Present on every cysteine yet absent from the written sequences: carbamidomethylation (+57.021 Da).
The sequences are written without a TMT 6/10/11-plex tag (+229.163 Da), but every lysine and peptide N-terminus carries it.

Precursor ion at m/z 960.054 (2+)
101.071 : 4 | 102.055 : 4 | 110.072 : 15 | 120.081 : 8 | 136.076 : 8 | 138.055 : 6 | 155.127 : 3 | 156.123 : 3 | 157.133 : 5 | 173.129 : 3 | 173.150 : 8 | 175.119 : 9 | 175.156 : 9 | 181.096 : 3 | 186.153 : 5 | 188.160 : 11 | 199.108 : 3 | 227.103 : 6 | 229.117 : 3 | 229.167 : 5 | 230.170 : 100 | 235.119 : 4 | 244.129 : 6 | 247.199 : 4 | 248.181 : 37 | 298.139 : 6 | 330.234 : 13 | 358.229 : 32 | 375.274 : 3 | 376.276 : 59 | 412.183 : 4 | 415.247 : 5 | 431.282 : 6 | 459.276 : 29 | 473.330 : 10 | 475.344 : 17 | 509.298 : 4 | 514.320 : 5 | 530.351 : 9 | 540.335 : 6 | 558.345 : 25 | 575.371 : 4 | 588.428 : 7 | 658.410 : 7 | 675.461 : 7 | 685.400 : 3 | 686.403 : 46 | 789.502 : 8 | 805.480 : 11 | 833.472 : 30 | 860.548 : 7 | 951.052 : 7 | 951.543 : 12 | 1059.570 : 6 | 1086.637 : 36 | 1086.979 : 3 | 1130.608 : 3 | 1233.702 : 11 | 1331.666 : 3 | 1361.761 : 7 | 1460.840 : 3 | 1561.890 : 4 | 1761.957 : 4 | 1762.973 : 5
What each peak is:
376.276 y1 +K
475.344 y2 +V
588.428 y3 +L
675.461 y4 +S
789.502 y5 +N
860.548 y6 +A
1086.637 y8 +PE
1233.702 y9 +F
1361.761 y10 +Q
1460.840 y11 +V
1561.890 y12 +T
358.229 b1 +Q
459.276 b2 +T
558.345 b3 +V
686.403 b4 +Q
833.472 b5 +F
1059.570 b7 +PE
1130.608 b8 +A
540.335 b3-18
330.234 a1
431.282 a2
530.351 a3
658.410 a4
805.480 a5
951.052 precursor-18^2+
951.543 precursor-17^2+
199.108 internal PE-28
227.103 internal PE
298.139 internal PEA
412.183 internal PEAN
101.071 Q immonium
102.055 E immonium
120.081 F immonium
230.170 whole tag
Candidate sequences:
- QTVQFPEANSLVK [99%]
PTMs: only the fixed ones
Share of listed intensity explained: 73%
Stretches of unproven order: P6-E7

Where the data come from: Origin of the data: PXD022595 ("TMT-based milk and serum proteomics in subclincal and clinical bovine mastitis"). The material is from Bos taurus. Enzymatic digestion was performed using trypsin. Note that the instrument was Q Exactive.